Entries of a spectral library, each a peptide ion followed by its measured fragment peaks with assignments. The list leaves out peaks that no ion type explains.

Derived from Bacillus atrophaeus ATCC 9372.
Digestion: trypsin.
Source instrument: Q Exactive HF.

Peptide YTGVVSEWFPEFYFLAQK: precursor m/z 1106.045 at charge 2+
159.0917 5 immonium W
227.1019 6 int(PE)
237.1236 9 a2
247.1075 7 b2-H2O
256.1656 4 int(GVV)
257.1612 4 y2-H2O
258.1440 22 y2-NH3
265.1178 18 b2
275.1700 5 y2
304.1282 32 b3-H2O
322.1390 19 b3
346.2094 14 y3
357.2126 12 int(TGVV)
374.1698 11 int(FPE)
393.2122 44 a4
403.1577 5 int(SEW)
421.2069 29 b4
458.2087 3 int(FYF)
459.2918 17 y4
492.2833 8 a5
502.2615 4 b5-H2O
520.2772 8 b5
537.2334 6 int(PEFY)
606.3598 22 y5
684.3019 11 int(PEFYF)
718.3362 6 b7-H2O
736.3433 5 b7
769.4177 16 y6
797.3847 12 int(PEFYFL)
904.4163 3 b8-H2O
916.4863 12 y7
922.4285 5 b8
1045.5336 3 y8
1051.4901 5 b9-H2O
1069.4906 4 b9
1125.5552 4 y9-NH3
1142.5859 100 y9
1289.6547 45 y10
1475.7341 30 y11
1604.7744 10 y12
1691.8083 34 y13
1790.8818 16 y14
Certainty: 0.99